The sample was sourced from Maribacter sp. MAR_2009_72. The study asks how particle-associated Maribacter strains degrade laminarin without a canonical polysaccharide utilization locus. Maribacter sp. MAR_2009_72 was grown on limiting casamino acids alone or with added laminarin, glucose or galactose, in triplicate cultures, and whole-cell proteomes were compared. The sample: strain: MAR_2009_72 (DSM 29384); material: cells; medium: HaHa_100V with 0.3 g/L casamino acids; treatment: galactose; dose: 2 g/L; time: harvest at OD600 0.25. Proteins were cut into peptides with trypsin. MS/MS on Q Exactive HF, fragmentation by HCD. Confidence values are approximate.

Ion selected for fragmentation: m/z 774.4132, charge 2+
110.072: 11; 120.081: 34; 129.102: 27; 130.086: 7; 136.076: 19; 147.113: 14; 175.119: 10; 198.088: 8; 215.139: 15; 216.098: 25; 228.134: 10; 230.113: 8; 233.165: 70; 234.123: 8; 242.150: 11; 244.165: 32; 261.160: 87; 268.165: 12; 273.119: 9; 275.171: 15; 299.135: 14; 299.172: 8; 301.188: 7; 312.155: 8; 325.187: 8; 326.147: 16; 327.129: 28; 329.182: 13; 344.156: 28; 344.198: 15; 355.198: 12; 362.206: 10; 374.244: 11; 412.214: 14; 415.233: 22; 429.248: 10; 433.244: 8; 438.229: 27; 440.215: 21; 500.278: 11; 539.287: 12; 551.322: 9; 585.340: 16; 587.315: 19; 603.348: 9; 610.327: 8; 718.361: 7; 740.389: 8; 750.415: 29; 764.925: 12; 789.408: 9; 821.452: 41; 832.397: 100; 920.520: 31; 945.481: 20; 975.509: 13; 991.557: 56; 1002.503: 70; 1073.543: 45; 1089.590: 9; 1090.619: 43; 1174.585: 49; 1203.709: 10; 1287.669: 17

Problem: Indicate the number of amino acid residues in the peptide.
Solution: Residue count: 16.

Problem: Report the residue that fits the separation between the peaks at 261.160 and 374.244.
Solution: Between the peaks lies a gap of 113.084, matching leucine or isoleucine (L/I), for which the residue mass is 113.084.

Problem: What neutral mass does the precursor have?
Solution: 1546.812 Da, calculated as (m/z − 1.00728) × 2.

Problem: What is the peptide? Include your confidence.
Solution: IFLTAGLGGMSGAQPK
Estimated confidence: 0.99

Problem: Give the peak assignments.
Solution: [(147.113, "y1"), (244.165, "y2"), (500.278, "y5"), (587.315, "y6"), (718.361, "y7"), (832.397, "y9"), (945.481, "y10"), (1002.503, "y11"), (1073.543, "y12"), (1174.585, "y13"), (1287.669, "y14"), (261.160, "b2"), (374.244, "b3"), (603.348, "b6"), (129.102, "y1-H2O"), (130.086, "y1-NH3"), (355.198, "y3-NH3"), (585.340, "b6-H2O"), (233.165, "a2"), (198.088, "int SGA-H2O"), (215.139, "int LT"), (216.098, "int SGA"), (228.134, "int GLG"), (230.113, "int TAG"), (242.150, "int AGL"), (299.172, "int AGLG"), (344.156, "int SGAQ"), (344.198, "int FLT-H2O"), (362.206, "int FLT"), (433.244, "int FLTA"), (120.081, "imm(F)")]

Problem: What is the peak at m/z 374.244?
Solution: That peak, m/z 374.244, is b3: the first 3 residues (IFL), charge 1+.

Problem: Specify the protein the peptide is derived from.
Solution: Urocanate hydratase (hutU, A0ABY0UTY9, Maribacter dokdonensis), residues 243 to 258 (other genes whose proteins hold it: 1).

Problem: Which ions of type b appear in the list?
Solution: b2, b3 and b6.

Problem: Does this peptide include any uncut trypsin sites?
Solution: No missed cleavages.